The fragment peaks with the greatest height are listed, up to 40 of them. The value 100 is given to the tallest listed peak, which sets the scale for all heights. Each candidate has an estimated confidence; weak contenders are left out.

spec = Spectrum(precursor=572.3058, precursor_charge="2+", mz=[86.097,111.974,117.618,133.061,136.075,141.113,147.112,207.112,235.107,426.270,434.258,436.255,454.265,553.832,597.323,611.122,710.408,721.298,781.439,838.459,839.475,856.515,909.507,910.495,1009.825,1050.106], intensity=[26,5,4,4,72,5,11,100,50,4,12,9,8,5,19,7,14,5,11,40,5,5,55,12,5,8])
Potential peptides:
#1 AYAGALYSSIK | 99%
Mods: none
Calculated mass: 1142.5972 Da
Mass error: -0.1 ppm
Backbone bonds with an ion: 7 of 10
Cleavage: one end was not made by the enzyme
Residues the ladder does not order: A1-Y2, S8-I10
Interpreted peaks: y1 147.11 | y4 434.26 | y5 597.32 | y6 710.41 | y7 781.44 | y8 838.46 | y9 909.51 | b2 235.11 | a2 207.11 | imm(L/I) 86.10 | imm(Y) 136.08

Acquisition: Sample source (organism): Flavobacterium johnsoniae. Sample conditions: strain: CJ1827 (streptomycin-resistant derivative of ATCC 17061); material: cell lysate; medium: Casitone Yeast Extract (CYE); extract: anti-GFP co-immunoprecipitation after DSSO cross-linking. The peptides come from proteins digested with trypsin. MS used: Q Exactive Plus. Where isotope peaks gave a fragment's charge, it was converted to its singly charged m/z.